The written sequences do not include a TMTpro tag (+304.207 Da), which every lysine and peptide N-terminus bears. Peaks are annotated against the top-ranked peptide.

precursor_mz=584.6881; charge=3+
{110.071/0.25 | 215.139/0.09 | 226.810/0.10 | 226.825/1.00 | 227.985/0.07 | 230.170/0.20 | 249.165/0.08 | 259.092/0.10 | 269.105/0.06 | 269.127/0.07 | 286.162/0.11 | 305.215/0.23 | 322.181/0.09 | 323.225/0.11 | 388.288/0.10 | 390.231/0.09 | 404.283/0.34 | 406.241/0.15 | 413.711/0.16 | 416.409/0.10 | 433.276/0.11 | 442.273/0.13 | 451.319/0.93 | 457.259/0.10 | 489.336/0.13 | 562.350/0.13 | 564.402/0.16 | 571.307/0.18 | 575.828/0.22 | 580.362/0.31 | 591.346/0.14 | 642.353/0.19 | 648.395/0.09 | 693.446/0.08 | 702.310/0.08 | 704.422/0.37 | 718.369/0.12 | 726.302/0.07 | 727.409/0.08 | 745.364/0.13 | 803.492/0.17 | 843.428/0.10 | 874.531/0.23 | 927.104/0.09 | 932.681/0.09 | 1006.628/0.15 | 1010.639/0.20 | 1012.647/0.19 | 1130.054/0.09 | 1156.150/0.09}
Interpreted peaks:
y_1 +K: 451.319
y_2 +E: 580.362
b_1 +Q: 433.276
b_3 +GT: 591.346
b_4 +L: 704.422
b_5 +V: 803.492
b_6 +A: 874.531
y_2-H2O: 562.350
tag ion: 305.215
Proposed peptides:
* QGTLVAINAEK - 99%
Molecular formula: C65[13C]14H136N16[15N]4O23
Precursor mass error: -0.8 ppm
Share of listed intensity explained: 30%

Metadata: The enzyme used for digestion was trypsin. Instrument for these spectra: Orbitrap Fusion Lumos.